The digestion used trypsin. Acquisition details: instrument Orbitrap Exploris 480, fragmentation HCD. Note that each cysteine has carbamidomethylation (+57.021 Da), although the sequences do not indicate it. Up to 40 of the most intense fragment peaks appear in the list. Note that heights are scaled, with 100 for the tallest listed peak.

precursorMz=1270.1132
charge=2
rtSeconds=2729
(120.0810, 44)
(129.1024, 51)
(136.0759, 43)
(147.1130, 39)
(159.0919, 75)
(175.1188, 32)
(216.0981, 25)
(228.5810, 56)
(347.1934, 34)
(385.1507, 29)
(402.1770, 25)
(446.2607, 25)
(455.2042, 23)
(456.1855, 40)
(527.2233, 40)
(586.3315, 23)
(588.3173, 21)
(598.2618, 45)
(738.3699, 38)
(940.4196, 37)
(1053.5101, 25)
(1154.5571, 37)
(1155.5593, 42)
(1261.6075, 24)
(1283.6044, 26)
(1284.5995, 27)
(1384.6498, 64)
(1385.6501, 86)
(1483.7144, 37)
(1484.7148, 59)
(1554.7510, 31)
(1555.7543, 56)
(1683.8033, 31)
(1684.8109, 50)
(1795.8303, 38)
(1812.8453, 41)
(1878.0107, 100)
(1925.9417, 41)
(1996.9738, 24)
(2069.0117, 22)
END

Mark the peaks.
129.1024 (y1-18) | 136.0759 (Imm-Y) | 147.1130 (y1) | 159.0919 (Imm-W) | 216.0981 (b2) | 347.1934 (y3) | 385.1507 (b3-17) | 402.1770 (b3) | 446.2607 (y4) | 455.2042 (b4-18) | 456.1855 (b4-17) | 527.2233 (b5-17) | 598.2618 (b6-17) | 738.3699 (y6) | 940.4196 (y8) | 1053.5101 (y9) | 1154.5571 (y10) | 1155.5593 (y10 iso1) | 1261.6075 (parent-17^2) | 1283.6044 (y11) | 1284.5995 (y11 iso1) | 1384.6498 (y12) | 1385.6501 (y12 iso1) | 1483.7144 (y13) | 1484.7148 (y13 iso1) | 1554.7510 (y14) | 1555.7543 (y14 iso1) | 1683.8033 (y15) | 1684.8109 (y15 iso1)

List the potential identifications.
- QSWAAALQEAVTETLSDYEVAEK - firm, 99%